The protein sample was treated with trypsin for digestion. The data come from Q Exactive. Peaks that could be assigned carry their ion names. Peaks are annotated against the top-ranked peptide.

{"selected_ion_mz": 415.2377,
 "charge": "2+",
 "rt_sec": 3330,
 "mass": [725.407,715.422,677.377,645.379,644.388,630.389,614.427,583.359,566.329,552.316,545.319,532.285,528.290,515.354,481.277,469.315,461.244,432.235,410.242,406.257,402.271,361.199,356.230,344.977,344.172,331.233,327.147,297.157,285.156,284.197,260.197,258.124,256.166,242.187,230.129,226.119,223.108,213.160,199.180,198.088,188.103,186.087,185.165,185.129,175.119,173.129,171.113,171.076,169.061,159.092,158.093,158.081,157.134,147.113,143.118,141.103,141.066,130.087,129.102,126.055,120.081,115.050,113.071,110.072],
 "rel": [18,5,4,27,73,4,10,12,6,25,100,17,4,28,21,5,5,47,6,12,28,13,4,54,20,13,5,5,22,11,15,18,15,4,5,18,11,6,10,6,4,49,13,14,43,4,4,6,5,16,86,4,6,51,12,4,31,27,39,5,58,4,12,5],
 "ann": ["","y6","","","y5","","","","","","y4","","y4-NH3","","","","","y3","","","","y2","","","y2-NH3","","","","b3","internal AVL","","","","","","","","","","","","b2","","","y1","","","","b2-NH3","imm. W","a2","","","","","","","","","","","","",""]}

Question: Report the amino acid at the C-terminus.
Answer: Arginine [R].

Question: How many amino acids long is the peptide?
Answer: 7 residues long.

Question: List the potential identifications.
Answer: NAVLAWR
Estimated confidence: 0.99
Other candidates: none in contention
Apparently also in the isolation window: QSVLAALK, charge 2, m/z 415.26; its peaks: y1 147.11, y2 260.20, y3 331.23, y4 402.27, y5 515.35, y6 614.43